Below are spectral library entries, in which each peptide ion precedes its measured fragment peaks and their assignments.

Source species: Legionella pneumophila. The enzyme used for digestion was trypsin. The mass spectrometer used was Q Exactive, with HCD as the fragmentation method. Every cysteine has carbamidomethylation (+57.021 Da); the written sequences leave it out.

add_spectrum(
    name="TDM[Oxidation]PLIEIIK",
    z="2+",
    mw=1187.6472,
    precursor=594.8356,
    peak_mz=[101.071, 110.072, 120.048, 120.081, 129.066, 129.102, 130.086, 132.102, 136.076, 147.113, 166.053, 166.086, 169.086, 171.076, 173.129, 182.045, 182.081, 183.149, 185.165, 189.087, 197.128, 199.071, 199.181, 201.123, 211.144, 215.139, 216.098, 217.082, 229.155, 235.144, 242.150, 243.134, 260.197, 263.070, 263.139, 300.119, 302.357, 302.368, 324.228, 329.181, 332.160, 339.239, 346.107, 350.171, 356.218, 364.117, 367.234, 373.281, 413.276, 453.271, 454.795, 486.794, 502.323, 513.266, 538.360, 553.826, 562.832, 566.355, 615.408, 679.439, 728.492, 825.545, 908.584, 972.580],
    rel=[9, 6, 5, 17, 5, 14, 13, 11, 12, 25, 7, 6, 6, 10, 10, 11, 5, 6, 6, 12, 5, 7, 5, 16, 10, 5, 16, 30, 13, 7, 10, 13, 10, 12, 15, 13, 9, 18, 6, 5, 7, 14, 7, 5, 7, 17, 14, 12, 7, 24, 16, 11, 17, 6, 5, 8, 14, 31, 18, 9, 9, 100, 6, 6],
    assignment=["", "", "", "", "", "y1-18", "y1-17", "", "", "y1", "", "", "", "", "", "", "", "", "", "a2", "", "b2-18", "", "", "", "", "", "b2", "", "", "", "", "y2", "", "", "b3-64", "", "", "int PLI", "", "", "", "b3-18", "", "int LIE", "b3", "", "y3", "y7^2", "int PLIE", "y8-64^2", "y8^2", "y4", "", "", "", "parent-64^2", "int PLIEI", "y5", "int PLIEII", "y6", "y7", "y8-64", "y8"]
)
Certainty: 90%